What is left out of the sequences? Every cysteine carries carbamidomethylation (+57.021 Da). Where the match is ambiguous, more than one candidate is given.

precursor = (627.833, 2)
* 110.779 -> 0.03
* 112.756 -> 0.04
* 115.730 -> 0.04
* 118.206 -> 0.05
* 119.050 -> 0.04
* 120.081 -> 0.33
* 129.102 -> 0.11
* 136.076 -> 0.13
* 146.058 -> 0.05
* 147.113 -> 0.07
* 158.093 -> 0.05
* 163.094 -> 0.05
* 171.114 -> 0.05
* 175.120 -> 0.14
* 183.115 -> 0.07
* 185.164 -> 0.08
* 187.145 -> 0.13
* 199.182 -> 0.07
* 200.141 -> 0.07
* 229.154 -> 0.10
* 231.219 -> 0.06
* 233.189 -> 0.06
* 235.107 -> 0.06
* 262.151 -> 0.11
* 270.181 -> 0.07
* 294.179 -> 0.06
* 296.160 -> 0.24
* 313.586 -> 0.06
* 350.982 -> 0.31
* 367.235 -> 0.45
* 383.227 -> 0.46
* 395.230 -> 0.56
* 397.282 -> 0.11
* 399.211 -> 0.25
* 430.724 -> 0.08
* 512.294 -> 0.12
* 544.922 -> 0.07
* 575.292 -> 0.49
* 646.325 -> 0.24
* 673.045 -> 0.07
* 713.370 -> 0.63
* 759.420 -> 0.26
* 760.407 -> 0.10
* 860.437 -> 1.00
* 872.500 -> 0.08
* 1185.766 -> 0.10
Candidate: [Gln->pyro-Glu]-QALVFSNLHSR
Posterior probability: 0.99
Monoisotopic mass: 1253.6517 Da | Explained intensity: 52% | Bond coverage: 7 of 10 | Species: Homo sapiens | Order not shown by the fragments: Q1-L3, S6-N7
Assignments:
120.08  immonium F
158.09  y1-NH3+
175.12  y1+
235.11  internal FS
262.15  y2+
296.16  b3+
367.24  a4+
395.23  b4+
399.21  y3+
430.72  y7++
512.29  y4+
713.37  y6+
860.44  y7+

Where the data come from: The biological source of the sample is Homo sapiens. Note that fragmentation was by HCD.